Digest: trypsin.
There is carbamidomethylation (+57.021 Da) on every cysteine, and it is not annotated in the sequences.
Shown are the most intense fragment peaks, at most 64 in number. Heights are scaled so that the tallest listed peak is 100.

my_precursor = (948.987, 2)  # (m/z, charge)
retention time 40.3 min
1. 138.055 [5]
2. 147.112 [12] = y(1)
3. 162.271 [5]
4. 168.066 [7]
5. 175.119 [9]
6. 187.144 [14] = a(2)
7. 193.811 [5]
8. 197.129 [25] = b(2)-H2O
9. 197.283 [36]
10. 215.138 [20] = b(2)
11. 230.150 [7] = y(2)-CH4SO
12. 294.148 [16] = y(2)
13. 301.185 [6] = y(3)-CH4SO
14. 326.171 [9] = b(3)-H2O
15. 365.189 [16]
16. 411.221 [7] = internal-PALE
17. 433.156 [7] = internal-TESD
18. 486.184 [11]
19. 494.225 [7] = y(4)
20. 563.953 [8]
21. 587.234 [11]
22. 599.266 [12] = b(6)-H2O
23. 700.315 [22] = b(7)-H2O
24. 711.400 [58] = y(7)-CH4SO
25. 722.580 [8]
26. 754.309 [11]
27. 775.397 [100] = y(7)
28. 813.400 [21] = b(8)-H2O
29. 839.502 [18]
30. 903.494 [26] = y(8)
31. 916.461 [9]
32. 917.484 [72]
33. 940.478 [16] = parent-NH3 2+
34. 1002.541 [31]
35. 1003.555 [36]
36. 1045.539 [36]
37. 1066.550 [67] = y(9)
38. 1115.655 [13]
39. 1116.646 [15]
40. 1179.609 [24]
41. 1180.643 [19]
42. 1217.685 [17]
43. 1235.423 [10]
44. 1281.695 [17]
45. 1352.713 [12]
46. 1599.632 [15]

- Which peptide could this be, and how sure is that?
  * LTESDATLYKPALEAM[Oxidation]K: 99%

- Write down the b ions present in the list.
  b2.

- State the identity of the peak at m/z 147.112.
  m/z 147.112, ion y(1), the last residue (K), charge 1+.